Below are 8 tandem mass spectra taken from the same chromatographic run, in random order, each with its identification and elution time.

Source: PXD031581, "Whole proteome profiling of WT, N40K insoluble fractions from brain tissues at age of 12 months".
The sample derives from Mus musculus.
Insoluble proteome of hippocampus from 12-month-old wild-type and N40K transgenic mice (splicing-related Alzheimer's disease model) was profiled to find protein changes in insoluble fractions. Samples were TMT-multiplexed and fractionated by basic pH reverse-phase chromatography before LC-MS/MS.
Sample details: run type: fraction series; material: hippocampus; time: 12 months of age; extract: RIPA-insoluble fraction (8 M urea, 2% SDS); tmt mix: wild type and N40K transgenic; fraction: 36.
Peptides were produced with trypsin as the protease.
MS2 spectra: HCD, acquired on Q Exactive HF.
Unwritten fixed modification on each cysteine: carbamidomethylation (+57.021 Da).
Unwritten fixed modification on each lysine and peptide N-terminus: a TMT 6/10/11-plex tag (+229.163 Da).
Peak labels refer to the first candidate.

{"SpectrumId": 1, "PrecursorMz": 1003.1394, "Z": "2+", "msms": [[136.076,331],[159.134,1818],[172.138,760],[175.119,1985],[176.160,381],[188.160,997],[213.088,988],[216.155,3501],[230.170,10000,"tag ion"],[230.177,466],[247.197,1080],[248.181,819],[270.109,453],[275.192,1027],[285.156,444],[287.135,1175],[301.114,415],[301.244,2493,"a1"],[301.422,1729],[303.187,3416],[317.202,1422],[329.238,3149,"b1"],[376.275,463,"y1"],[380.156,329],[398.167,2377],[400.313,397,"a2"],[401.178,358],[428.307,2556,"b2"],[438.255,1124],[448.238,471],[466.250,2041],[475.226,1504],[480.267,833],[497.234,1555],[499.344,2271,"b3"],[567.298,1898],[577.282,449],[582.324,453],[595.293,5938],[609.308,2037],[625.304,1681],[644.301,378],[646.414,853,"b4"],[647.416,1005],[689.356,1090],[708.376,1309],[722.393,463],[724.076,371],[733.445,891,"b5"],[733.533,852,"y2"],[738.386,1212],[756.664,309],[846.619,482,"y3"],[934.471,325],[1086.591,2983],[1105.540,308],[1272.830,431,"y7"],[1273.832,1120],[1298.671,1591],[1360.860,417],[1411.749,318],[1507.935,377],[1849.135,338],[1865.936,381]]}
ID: VVAFSPVTELKK
Chance of being right: 0.99
Eluted at 71.4 min

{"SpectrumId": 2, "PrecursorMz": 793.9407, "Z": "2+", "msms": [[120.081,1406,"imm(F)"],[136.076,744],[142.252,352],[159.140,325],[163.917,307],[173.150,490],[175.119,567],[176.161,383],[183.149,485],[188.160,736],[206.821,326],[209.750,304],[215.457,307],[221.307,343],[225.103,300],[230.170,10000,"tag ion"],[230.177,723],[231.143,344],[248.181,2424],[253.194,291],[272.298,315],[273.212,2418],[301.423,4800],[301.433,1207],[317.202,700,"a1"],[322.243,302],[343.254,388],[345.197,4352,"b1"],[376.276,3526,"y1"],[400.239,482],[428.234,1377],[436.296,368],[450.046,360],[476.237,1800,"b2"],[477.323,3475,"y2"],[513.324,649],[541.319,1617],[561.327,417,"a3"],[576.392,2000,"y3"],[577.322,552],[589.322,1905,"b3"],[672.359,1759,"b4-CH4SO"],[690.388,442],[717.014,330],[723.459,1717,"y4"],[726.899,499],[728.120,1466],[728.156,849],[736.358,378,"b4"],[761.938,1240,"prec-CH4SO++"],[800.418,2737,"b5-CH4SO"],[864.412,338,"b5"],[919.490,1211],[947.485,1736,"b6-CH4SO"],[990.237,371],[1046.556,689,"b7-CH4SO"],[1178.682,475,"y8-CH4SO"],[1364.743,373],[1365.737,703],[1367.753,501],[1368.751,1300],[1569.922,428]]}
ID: DMLM(ox)QFVTK
Chance of being right: 0.99
Eluted at 83.8 min

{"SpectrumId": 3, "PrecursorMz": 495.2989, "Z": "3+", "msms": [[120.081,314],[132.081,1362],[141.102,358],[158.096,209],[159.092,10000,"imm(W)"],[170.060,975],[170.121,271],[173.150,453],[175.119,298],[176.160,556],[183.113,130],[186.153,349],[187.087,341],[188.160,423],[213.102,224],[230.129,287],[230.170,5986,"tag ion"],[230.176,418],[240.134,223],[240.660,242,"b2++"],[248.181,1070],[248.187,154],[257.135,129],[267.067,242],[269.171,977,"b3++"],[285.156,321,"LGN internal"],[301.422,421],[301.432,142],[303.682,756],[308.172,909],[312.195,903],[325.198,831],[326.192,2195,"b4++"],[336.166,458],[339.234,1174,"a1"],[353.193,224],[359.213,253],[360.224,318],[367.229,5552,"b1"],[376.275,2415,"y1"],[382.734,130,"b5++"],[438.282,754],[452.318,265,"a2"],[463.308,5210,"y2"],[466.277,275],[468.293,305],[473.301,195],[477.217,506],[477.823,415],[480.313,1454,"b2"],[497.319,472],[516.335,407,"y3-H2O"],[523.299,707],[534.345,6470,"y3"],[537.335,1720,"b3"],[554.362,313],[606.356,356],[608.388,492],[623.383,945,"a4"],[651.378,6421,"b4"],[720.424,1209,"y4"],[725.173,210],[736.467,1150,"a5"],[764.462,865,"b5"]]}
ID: HLGNLWASK
Chance of being right: 0.99
Eluted at 45.2 min

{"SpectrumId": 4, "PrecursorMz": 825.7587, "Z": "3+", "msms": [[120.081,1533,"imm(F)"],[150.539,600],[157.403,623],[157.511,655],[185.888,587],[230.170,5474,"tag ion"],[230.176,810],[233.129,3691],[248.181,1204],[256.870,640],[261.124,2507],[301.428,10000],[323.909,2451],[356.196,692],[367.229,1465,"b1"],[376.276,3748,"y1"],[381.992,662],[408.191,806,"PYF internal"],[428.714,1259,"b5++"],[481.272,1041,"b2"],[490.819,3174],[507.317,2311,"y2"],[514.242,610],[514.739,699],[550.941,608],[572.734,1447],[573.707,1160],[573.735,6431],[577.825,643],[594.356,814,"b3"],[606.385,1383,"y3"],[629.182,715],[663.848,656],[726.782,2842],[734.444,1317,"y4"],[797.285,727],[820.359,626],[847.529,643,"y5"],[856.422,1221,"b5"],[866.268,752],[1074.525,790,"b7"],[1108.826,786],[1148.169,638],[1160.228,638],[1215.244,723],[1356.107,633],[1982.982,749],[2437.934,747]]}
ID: HNIM(ox)DFAM(ox)PYFIQVMK
Chance of being right: 0.99
Eluted at 87.7 min

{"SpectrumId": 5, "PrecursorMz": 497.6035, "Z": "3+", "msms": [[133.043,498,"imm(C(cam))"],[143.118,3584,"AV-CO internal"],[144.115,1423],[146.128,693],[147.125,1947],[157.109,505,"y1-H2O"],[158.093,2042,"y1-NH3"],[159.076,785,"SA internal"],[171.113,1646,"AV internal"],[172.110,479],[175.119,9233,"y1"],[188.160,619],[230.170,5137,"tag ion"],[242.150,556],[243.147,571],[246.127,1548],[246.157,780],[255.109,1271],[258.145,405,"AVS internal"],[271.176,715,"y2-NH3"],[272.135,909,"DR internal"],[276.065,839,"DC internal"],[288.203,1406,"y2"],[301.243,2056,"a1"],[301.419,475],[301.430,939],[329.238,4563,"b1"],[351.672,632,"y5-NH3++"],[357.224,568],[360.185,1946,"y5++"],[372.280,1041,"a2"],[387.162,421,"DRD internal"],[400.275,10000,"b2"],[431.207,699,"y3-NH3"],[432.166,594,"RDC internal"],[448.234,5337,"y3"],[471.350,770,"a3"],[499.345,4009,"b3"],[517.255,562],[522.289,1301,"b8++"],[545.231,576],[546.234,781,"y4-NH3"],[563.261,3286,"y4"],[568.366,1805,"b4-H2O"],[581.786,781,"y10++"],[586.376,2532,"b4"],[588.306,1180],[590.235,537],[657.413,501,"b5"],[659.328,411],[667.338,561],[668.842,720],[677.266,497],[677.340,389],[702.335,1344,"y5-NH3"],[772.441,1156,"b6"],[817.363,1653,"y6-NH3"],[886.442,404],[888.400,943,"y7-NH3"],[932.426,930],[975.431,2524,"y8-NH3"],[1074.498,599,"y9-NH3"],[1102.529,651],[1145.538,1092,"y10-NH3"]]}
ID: VAVSADRDCIR
Chance of being right: 0.99
Eluted at 26.9 min

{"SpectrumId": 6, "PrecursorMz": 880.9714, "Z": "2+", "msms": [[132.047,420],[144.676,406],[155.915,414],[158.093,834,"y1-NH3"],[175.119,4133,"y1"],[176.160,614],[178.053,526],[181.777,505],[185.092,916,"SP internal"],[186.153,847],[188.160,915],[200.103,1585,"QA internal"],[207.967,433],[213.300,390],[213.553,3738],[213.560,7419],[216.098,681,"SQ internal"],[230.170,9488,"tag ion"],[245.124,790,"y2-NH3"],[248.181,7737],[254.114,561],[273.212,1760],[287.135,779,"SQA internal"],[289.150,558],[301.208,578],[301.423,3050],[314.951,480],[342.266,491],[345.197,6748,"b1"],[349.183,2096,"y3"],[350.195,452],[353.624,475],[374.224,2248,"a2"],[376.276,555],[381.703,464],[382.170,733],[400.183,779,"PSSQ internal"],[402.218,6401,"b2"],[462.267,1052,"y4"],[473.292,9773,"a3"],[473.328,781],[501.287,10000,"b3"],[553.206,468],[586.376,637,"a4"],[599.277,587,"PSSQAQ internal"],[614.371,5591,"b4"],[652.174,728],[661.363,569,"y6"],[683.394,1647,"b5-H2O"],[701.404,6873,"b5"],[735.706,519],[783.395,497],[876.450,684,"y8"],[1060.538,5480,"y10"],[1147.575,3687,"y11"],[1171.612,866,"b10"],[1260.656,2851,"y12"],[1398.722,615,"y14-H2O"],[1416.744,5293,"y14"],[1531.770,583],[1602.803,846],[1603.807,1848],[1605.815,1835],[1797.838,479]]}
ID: DGVLSPSSQAQLSSR
Chance of being right: 0.99
Eluted at 35.7 min

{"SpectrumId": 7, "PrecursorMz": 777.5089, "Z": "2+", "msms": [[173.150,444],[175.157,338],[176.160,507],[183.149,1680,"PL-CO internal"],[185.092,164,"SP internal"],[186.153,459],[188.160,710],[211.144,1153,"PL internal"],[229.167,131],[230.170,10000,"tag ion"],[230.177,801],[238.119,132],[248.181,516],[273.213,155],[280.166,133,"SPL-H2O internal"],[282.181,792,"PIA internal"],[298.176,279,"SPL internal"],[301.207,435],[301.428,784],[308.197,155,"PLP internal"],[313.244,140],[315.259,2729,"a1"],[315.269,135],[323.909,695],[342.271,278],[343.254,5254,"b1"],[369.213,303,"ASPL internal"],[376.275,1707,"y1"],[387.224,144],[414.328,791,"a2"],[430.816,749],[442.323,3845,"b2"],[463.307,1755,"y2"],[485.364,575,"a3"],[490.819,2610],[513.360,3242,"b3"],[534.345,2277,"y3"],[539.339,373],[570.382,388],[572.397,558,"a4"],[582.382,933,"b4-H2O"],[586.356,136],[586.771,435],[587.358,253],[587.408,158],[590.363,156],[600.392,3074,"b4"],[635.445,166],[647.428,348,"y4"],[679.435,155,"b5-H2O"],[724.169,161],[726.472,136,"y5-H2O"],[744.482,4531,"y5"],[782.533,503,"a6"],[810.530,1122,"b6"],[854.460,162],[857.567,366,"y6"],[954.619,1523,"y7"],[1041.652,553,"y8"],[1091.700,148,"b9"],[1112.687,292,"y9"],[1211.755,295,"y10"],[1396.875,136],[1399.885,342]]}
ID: LVASPLPIASK
Chance of being right: 0.99
Eluted at 72.5 min

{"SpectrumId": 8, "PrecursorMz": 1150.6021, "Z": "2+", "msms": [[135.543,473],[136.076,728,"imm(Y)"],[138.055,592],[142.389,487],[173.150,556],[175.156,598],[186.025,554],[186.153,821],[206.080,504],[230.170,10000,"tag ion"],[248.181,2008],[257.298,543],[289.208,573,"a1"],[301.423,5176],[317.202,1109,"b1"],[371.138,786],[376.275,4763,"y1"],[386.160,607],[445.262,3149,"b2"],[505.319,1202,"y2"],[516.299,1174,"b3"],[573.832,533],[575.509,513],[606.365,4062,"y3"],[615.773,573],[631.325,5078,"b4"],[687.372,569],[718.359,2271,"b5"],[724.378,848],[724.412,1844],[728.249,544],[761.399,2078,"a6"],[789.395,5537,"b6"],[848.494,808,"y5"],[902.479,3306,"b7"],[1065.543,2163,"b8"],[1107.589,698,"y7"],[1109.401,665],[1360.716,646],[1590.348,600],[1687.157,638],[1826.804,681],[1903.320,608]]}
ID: SQADSALYQMQLETEK
Chance of being right: 0.99
Eluted at 59.7 min